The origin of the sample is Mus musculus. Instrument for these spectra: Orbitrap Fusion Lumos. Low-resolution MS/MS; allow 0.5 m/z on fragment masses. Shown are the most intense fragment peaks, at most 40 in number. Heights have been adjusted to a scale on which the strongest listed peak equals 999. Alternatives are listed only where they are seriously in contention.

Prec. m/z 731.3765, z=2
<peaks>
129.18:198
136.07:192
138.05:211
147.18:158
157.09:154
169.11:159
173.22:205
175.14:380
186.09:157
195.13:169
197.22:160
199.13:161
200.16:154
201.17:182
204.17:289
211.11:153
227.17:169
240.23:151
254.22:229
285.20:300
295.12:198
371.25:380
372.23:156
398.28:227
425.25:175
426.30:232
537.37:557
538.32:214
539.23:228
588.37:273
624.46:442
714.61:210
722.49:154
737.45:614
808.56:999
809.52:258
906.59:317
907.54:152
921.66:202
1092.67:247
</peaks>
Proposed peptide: ASIGNIALSPS(ph)PVR, 0.75 / ASIGNIALS(ph)PSPVR, 0.20
Protein's organism: Mus musculus
Observed mass: 1460.738 Da
Fragment matches, assuming the first: 157.09 y1-H2O; 175.14 y1; 254.22 b3-H2O; 371.25 y3; 425.25 b5-H2O; 426.30 b5-NH3; 537.37 y5-H3PO4; 539.23 b6-NH3; 624.46 y6-H3PO4; 737.45 y7-H3PO4; 808.56 y8-H3PO4; 906.59 y8; 921.66 y9-H3PO4; 1092.67 y11-H3PO4